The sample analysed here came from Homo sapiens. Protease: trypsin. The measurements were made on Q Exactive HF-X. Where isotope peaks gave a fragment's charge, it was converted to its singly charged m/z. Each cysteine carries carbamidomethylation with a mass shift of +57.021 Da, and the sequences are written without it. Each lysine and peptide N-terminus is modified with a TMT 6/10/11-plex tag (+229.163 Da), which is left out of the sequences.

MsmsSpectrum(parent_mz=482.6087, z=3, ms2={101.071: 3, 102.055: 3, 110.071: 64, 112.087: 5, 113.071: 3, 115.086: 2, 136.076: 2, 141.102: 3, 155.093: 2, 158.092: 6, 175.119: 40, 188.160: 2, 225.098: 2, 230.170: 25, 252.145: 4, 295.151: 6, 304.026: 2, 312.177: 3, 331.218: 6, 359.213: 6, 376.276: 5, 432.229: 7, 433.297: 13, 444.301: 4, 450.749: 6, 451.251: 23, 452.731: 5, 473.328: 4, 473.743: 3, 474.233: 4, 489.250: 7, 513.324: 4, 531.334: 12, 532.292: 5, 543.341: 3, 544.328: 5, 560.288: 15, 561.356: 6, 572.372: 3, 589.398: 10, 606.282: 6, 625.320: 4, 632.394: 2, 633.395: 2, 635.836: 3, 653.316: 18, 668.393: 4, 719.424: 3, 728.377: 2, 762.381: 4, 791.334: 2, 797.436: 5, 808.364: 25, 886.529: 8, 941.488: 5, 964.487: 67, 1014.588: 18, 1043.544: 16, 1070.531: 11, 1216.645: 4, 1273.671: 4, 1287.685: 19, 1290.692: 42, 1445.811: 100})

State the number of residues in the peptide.
Its length is 10 residues.

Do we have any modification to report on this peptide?
No reportable modification.

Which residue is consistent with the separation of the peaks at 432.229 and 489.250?
The match is glycine (G): gap 57.021, residue mass 57.021.

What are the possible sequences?
SDGAPAEGKR
Probability correct: 0.99

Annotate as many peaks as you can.
102.055 is E immonium; 112.087 is R-17 immonium; 158.092 is y_1-17; 175.119 is y_1; 230.170 is whole tag; 432.229 is b_2; 489.250 is b_3; 532.292 is a_4; 560.288 is b_4; 572.372 is y_3-17; 589.398 is y_3; 728.377 is b_6; 886.529 is y_6; 1014.588 is y_8; 1445.811 is p